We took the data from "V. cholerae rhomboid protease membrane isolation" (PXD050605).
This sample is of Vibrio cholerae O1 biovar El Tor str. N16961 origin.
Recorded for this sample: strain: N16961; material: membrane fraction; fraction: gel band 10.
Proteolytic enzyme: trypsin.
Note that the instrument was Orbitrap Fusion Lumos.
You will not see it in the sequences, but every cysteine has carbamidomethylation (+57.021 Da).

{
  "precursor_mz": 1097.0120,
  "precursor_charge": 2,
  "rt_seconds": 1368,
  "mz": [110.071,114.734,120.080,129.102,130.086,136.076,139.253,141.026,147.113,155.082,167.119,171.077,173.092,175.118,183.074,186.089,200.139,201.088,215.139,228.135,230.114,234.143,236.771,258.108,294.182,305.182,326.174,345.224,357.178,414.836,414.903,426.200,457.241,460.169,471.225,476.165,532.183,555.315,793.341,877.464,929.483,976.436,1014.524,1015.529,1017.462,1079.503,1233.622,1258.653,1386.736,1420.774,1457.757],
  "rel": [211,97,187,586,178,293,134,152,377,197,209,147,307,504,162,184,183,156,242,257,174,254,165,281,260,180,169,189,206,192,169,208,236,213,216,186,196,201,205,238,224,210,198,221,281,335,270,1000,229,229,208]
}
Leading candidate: AEGVNIENSYVDMNVTYFK
Estimated confidence: 0.90
Formula: C97H145N23O33S | Theoretical neutral mass: 2192.0096 Da | Precursor error: -0.1 ppm | Backbone bonds with an ion: 8 of 18 | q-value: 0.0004 | Protein match: Lipoprotein (VC_0973, Q9KTC9) | Species: Vibrio cholerae | Observed mass: 2192.009 Da | Residues whose order the peaks leave open: A1-E2, I6-V11, D12-T16
Peaks accounted for: 147.113 y1 +K | 294.182 y2 +F | 457.241 y3 +Y | 1017.462 y8 | 201.088 b2 +AE | 258.108 b3 +G | 357.178 b4 +V | 471.225 b5 +N | 129.102 y1-H2O | 130.086 y1-NH3 | 183.074 b2-H2O | 173.092 a2 | 230.114 a3 | 120.080 F immonium | 136.076 Y immonium